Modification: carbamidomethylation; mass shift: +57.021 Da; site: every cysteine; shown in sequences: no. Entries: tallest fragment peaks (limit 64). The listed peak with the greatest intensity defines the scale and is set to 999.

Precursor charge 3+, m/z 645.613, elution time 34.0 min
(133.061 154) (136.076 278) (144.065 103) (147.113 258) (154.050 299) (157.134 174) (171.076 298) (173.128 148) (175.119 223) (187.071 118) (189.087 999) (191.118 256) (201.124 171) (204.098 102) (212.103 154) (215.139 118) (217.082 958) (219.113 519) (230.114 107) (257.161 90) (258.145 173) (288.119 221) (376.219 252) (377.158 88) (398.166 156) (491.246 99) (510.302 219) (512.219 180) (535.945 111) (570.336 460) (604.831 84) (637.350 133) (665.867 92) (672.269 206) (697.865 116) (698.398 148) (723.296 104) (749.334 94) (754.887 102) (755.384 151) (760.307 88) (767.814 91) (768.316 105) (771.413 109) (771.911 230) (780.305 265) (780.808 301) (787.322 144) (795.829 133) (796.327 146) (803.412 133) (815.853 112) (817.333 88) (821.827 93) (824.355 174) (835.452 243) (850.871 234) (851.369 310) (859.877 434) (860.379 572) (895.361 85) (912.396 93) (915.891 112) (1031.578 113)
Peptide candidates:
* SEALENVLEYEEDTQK and a calcium ion in place of two protons (+37.947 Da), position not fixed by the fragments (confidence 0.90)
Source protein: Chemotaxis protein CheW (Cthe_0809, A3DDL5)
Protein positions: 2-17
Organism: Acetivibrio thermocellus
Fragment annotation:
(133.061 154)[none] (136.076 278)[imm. Y] (144.065 103)[none] (147.113 258)[y1] (154.050 299)[none] (157.134 174)[none] (171.076 298)[none] (173.128 148)[none] (175.119 223)[none] (187.071 118)[none] (189.087 999)[a2] (191.118 256)[none] (201.124 171)[none] (204.098 102)[none] (212.103 154)[none] (215.139 118)[none] (217.082 958)[b2] (219.113 519)[none] (230.114 107)[none] (257.161 90)[y2-H2O] (258.145 173)[y2-NH3] (288.119 221)[b3] (376.219 252)[y3] (377.158 88)[none] (398.166 156)[none] (491.246 99)[y4] (510.302 219)[none] (512.219 180)[y8-H2O^2] (535.945 111)[none] (570.336 460)[none] (604.831 84)[none] (637.350 133)[none] (665.867 92)[none] (672.269 206)[none] (697.865 116)[none] (698.398 148)[none] (723.296 104)[none] (749.334 94)[y6] (754.887 102)[none] (755.384 151)[none] (760.307 88)[none] (767.814 91)[y12^2] (768.316 105)[y12^2 M+1] (771.413 109)[none] (771.911 230)[none] (780.305 265)[none] (780.808 301)[none] (787.322 144)[none] (795.829 133)[none] (796.327 146)[none] (803.412 133)[none] (815.853 112)[none] (817.333 88)[none] (821.827 93)[none] (824.355 174)[y13^2] (835.452 243)[none] (850.871 234)[y14-H2O^2] (851.369 310)[y14-NH3^2] (859.877 434)[y14^2] (860.379 572)[y14^2 M+1] (895.361 85)[y7-NH3] (912.396 93)[y7] (915.891 112)[y15-NH3^2] (1031.578 113)[none]

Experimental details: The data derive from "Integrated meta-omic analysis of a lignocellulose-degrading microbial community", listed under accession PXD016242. Proteins were proteolysed with trypsin. Instrument and fragmentation method: Q Exactive, HCD.